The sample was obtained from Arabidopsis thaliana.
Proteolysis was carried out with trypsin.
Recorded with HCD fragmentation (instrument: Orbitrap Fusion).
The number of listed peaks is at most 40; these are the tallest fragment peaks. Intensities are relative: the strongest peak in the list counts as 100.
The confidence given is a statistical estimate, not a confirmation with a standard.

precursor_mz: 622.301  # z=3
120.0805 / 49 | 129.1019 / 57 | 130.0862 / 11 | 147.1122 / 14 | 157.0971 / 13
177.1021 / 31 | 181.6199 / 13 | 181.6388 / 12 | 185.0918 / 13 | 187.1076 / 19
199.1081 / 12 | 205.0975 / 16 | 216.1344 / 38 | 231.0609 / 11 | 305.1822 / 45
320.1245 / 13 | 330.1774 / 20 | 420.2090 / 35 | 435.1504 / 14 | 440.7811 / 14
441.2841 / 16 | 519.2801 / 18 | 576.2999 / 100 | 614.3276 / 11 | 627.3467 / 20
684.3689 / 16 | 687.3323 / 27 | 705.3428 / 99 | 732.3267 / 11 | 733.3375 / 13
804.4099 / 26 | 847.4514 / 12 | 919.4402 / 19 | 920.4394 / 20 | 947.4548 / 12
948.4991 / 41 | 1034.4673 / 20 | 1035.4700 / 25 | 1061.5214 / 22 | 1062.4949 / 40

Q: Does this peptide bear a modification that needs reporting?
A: None.

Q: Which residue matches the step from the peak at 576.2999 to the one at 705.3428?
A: A residue mass of 129.0426, that of glutamate (E), matches the observed gap of 129.0429.

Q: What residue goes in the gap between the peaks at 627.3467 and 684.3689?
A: gap=57.0222; residue=glycine (G); residue mass=57.0215

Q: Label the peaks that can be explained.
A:
147.11 y1
305.18 y3
420.21 y4
519.28 y5
576.30 y6
705.34 y7
804.41 y8
919.44 y9
1034.47 y10
216.13 b2
330.18 b3
627.35 b6
684.37 b7
129.10 y1-H2O
130.09 y1-NH3
687.33 y7-H2O
199.11 b2-NH3
157.10 internal-VG
177.10 internal-GF-CO
205.10 internal-GF
231.06 internal-DD
320.12 internal-GFD
435.15 internal-GFDD
120.08 immonium F
920.44 y9 isotope
1035.47 y10 isotope

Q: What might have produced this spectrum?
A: SKNPTVGFDDVEGVDSAK
Est. probability: 99%

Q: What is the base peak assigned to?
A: What appears at m/z 576.2999 is y6, namely the last 6 residues (GVDSAK), charge 1+.